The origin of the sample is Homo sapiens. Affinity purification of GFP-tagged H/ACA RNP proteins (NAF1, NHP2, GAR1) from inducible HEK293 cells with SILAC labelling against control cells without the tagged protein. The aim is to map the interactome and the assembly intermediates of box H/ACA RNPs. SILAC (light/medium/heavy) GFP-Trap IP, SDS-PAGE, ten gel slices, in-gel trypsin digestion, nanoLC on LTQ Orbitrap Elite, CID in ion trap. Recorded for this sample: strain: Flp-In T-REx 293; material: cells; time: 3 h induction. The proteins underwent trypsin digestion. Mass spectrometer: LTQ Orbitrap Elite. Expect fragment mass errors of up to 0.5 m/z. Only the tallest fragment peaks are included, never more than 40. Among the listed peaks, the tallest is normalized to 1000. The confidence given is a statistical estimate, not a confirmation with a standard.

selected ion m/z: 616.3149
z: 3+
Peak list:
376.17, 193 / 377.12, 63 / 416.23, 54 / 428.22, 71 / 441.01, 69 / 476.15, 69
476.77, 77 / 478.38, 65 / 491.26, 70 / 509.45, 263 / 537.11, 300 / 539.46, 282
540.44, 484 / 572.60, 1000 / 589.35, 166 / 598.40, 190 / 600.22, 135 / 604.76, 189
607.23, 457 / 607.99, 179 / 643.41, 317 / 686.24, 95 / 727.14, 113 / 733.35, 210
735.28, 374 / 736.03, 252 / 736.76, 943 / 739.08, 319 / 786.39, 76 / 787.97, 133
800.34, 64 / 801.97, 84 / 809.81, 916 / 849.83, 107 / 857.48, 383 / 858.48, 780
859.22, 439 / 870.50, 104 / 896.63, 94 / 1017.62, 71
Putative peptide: MPFPVNHGASSEDTLLK[Label:2H(4)]
Posterior probability: 99%
Modifications: a SILAC label on K17
Monoisotopic mass: 1845.9233 Da
Bonds covered: 6 of 16
Protein: Ubiquitin carboxyl-terminal hydrolase isozyme L1 (UCHL1, P09936)
Location: 179-195
Organism: Homo sapiens
Measured neutral mass: 1845.923 Da
Order taken from the database: P2-F3, P4-V5, N6-G8, S11-K17
Interpreted peaks: b8²⁺ = 441.01, b5 = 572.60, b14-H2O²⁺ = 727.14, y14²⁺ = 736.76, y7 = 809.81, y16²⁺ = 858.48, y8 = 896.63